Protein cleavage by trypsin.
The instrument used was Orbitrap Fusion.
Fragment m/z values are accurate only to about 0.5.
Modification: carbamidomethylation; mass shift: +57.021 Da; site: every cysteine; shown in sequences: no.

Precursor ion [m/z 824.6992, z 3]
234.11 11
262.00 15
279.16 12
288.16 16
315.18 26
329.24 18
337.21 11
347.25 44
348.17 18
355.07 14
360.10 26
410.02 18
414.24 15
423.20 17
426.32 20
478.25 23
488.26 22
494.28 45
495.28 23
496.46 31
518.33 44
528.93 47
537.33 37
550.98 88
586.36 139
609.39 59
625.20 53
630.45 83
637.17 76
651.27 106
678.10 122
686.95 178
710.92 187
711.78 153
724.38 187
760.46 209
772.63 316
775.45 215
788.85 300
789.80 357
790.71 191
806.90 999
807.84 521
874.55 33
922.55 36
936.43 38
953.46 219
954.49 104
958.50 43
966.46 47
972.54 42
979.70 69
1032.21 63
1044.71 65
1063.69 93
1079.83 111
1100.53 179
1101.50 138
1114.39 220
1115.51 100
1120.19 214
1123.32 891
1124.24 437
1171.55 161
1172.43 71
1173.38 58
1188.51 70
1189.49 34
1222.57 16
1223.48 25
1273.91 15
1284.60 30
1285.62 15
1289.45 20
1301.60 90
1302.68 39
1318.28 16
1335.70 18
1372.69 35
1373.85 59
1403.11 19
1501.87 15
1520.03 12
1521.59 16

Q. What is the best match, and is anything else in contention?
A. NISAEDRADTDLAM[Oxidation]NDDDFLSK
Posterior probability: 0.99
Competing matches: none in contention

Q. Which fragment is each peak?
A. 315.18 is b3, 347.25 is y3, 494.28 is y4, 537.33 is b10²⁺, 550.98 is y9²⁺, 609.39 is y5, 630.45 is b6, 651.27 is b12²⁺, 678.10 is b13-H2O²⁺, 686.95 is b13²⁺, 724.38 is y6, 760.46 is b14²⁺, 936.43 is y8-NH3, 953.46 is y8, 972.54 is b9, 979.70 is y17²⁺, 1063.69 is b19²⁺, 1079.83 is y19²⁺, 1100.53 is y9, 1101.50 is y9+i, 1114.39 is y20-H2O²⁺ or y20-NH3²⁺, 1120.19 is b20²⁺, 1123.32 is y20²⁺, 1171.55 is y10, 1172.43 is y10+i, 1188.51 is b11, 1189.49 is b11+i, 1284.60 is y11, 1285.62 is y11+i, 1301.60 is b12, 1302.68 is b12+i, 1372.69 is b13

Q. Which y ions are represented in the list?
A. y3, y4, y5, y6, y8, y9, y10, y11, y17, y19 and y20.